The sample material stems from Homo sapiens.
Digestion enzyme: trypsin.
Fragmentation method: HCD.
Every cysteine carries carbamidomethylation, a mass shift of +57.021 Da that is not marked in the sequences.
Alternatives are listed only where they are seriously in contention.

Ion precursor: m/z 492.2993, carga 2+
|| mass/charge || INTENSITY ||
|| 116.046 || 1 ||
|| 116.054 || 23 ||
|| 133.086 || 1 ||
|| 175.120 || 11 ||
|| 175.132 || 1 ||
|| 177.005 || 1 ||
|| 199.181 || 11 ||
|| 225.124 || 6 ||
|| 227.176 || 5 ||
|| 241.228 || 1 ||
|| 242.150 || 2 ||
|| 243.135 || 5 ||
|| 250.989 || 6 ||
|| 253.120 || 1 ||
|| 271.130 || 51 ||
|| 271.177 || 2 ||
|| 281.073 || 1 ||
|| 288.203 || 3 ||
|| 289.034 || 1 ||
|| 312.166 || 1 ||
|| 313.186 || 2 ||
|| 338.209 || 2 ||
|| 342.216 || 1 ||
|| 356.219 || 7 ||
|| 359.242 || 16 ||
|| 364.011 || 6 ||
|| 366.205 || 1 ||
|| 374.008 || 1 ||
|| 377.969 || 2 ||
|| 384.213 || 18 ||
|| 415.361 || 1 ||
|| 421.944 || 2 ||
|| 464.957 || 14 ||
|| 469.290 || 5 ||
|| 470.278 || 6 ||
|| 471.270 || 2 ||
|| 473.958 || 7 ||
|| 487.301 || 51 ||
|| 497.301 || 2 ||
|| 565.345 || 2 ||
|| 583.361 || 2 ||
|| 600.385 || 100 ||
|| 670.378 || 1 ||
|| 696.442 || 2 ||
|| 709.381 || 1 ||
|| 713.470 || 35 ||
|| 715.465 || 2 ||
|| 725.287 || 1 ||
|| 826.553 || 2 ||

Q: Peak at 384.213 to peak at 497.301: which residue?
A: Between the peaks lies a gap of 113.088, matching leucine or isoleucine (L/I), for which the residue mass is 113.084.

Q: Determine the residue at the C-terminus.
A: It is arginine (R).

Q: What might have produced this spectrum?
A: [+42.0106]-DLLLQALR
Reliability: 0.99

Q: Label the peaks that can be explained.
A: 175.120: y1, 288.203: y2, 359.242: y3, 487.301: y4, 600.385: y5, 713.470: y6, 826.553: y7, 271.130: b2, 384.213: b3, 497.301: b4, 271.177: y2-NH3, 342.216: y3-NH3, 469.290: y4-H2O, 470.278: y4-NH3, 583.361: y5-NH3, 696.442: y6-NH3, 253.120: b2-H2O, 366.205: b3-H2O, 243.135: a2, 356.219: a3, 199.181: LL-CO internal, 227.176: LL internal, 242.150: LQ internal, 313.186: LQA internal

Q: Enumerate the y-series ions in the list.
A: y1, y2, y3, y4, y5, y6 and y7.

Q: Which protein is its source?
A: Apoptosis-associated speck-like protein containing a CARD (PYCARD, Q9ULZ3), residues 175 to 182.

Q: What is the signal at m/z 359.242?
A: What appears at m/z 359.242 is y3, namely the last 3 residues (ALR), charge 1+.

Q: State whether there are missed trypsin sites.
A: Count: 0.